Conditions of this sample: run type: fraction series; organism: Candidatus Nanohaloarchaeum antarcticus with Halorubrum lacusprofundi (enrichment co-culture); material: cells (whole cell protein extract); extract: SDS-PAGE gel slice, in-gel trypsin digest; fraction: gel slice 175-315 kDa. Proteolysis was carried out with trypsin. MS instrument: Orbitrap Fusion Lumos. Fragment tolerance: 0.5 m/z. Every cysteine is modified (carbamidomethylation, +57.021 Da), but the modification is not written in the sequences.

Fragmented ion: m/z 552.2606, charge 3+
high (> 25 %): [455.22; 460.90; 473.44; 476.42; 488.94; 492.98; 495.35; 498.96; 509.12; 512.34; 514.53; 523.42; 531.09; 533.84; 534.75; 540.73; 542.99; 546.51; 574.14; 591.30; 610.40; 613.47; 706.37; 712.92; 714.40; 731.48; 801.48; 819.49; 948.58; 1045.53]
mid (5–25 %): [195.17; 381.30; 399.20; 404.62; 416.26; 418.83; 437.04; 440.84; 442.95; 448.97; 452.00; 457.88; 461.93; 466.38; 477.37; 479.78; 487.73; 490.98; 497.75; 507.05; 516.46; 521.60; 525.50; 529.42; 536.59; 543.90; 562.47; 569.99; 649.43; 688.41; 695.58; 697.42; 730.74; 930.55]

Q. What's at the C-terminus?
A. Arginine [R].

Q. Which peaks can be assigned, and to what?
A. 476.42 = y4 | 591.30 = y5 +D | 706.37 = y6 +D | 819.49 = y7 +L | 948.58 = y8 +E | 1045.53 = y9 +P | 523.42 = y9^2+ | 574.14 = y10^2+ +T | 695.58 = y12^2+ +DK | 195.17 = b2 +GH | 381.30 = b4 +AD | 610.40 = b6 +KT | 418.83 = b8^2+ +PE | 688.41 = y6-18 | 546.51 = prec-18^3+

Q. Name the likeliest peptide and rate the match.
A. GHADKTPELDDETAR
Reliability: very strong

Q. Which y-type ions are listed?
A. y4, y5, y6, y7, y8, y9, y10 and y12.